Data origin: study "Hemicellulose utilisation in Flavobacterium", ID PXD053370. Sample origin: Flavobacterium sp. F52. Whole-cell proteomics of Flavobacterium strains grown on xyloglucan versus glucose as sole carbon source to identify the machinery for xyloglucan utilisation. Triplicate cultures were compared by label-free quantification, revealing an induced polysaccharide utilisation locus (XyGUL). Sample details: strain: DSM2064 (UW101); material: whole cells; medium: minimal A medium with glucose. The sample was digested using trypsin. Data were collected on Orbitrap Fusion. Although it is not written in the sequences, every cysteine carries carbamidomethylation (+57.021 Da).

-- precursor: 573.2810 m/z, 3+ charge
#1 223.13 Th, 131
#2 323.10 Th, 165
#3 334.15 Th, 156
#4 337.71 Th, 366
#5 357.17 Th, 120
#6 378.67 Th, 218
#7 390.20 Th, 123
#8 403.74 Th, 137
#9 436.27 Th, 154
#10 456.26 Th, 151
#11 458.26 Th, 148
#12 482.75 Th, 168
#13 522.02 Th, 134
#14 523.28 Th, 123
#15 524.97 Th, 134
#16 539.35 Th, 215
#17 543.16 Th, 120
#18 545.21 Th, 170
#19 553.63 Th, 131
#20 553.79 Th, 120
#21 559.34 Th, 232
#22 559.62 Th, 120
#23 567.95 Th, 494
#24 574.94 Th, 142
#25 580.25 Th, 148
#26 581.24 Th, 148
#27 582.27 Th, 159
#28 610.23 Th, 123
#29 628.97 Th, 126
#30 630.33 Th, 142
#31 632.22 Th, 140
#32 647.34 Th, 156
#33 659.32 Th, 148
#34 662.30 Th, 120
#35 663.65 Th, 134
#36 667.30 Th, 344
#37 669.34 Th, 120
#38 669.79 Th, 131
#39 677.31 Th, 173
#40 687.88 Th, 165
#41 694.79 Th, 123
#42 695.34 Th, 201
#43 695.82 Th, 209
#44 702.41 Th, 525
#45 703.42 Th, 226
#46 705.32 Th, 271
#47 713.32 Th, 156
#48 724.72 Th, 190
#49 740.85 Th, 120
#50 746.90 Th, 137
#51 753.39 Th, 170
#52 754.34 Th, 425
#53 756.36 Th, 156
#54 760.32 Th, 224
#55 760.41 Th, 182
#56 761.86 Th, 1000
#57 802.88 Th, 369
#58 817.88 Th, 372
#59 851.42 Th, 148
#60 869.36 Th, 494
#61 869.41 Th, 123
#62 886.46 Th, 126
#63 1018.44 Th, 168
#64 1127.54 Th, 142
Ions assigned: y3 (390.20), y5 (667.30), y5(2+) (334.15), y6 (754.34), y7 (869.36), y13(2+) (802.88), b5 (539.35), b6 (702.41), b8(2+) (482.75), y9-H2O(2+) (581.24)
Leading candidate: LSKPLYFDSYNENK
Confidence in the match: good, 90%
Calculated monoisotopic mass: 1716.8359 Da
Backbone bonds with an ion: 7 of 13
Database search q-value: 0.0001
Stretches of unproven order: S2-L5, Y10-N11, E12-K14